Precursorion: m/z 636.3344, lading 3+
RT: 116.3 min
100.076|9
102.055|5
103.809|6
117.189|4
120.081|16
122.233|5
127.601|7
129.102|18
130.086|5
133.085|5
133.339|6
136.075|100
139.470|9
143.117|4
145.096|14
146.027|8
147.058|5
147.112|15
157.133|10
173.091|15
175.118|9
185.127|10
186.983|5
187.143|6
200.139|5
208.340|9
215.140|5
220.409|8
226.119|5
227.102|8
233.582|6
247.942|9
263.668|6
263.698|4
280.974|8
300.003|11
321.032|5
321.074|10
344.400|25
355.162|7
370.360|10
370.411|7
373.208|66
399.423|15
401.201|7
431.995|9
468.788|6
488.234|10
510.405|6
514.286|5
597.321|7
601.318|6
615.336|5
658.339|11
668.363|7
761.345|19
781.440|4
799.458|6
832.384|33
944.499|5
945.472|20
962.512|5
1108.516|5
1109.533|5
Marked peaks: y1+ 147.112; y3+ 373.208; y4+ 488.234; y5+ 601.318; y6+ 658.339; y7+ 761.345; y8+ 832.384; y9+ 945.472; y10+ 1108.516; b2+ 173.091; b4+ 401.201; b6+ 615.336; b8+ 799.458; b9+ 962.512; y1-H2O+ 129.102; y1-NH3+ 130.086; b6-H2O+ 597.321; b7-H2O+ 668.363; b8-H2O+ 781.440; b9-H2O+ 944.499; a2+ 145.096; int(LA-CO) 157.133; int(LA) 185.127; int(TL-CO) 187.143; int(TL) 215.140; int(PE) 227.102; immonium E 102.055; immonium Y 136.075
Call: ATLDTLALYLACGIDPEK 0.98
Explained intensity: 60%
Protein: Tryptophan--tRNA ligase (trpS, P67589)
Protein positions: 59-76
Order not shown by the fragments: A1-T2, L3-D4, T5-L6, A7-L8, P16-E17

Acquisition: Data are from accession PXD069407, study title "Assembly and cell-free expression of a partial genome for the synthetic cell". Conditions of this sample: material: cell-free expression reaction (PURE system); time: 16 h at 37 °C; extract: tryptic digest. Digest: trypsin. The peptides were measured on Q Exactive.